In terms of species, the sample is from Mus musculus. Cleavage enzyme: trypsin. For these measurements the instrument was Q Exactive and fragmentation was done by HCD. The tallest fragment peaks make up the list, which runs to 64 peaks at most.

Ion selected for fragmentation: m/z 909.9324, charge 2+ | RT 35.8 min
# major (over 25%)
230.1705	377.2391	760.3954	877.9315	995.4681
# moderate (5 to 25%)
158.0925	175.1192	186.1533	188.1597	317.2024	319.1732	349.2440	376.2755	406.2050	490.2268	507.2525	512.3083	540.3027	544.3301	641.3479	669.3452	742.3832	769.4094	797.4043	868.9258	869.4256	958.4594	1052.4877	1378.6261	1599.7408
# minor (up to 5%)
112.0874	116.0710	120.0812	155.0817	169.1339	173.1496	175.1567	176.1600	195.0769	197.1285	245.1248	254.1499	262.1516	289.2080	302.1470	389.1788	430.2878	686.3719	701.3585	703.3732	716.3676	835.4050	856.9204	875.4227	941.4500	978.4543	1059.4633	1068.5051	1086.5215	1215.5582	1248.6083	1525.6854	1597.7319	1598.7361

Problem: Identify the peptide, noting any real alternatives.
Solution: [TMT6plex]-FYEQM[Oxidation]N[Deamidated]GPVTSGSR
Match probability: 99%

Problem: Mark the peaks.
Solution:
175.1192: y1 +R
262.1516: y2 +S
319.1732: y3 +G
406.2050: y4 +S
507.2525: y5 +T
703.3732: y7 +PV
760.3954: y8 +G
875.4227: y9 +N[Deamidated]
377.2391: b1 +[TMT6plex]-F
540.3027: b2 +Y
669.3452: b3 +E
797.4043: b4 +Q
1059.4633: b6 +M[Oxidation]N[Deamidated]
158.0925: y1-NH3
245.1248: y2-NH3
302.1470: y3-NH3
389.1788: y4-NH3
490.2268: y5-NH3
742.3832: y8-H2O
958.4594: y10-CH4SO
1086.5215: y11-CH4SO
1215.5582: y12-CH4SO
1378.6261: y13-CH4SO
995.4681: b6-CH4SO
1052.4877: b7-CH4SO
1248.6083: b9-CH4SO
349.2440: a1
512.3083: a2
641.3479: a3
769.4094: a4
877.9315: precursor-CH4SO^2
155.0817: internal-GP
169.1339: internal-PV-CO
197.1285: internal-PV
254.1499: internal-GPV
112.0874: immonium R-NH3
120.0812: immonium F
230.1705: intact tag

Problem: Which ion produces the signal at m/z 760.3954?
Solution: Ion: y8. m/z: 760.3954. Corresponds to the last 8 residues (GPVTSGSR), charge 1+.

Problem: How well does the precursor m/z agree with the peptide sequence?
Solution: m/z calculated: 909.9301. Resulting error: +2.5 ppm.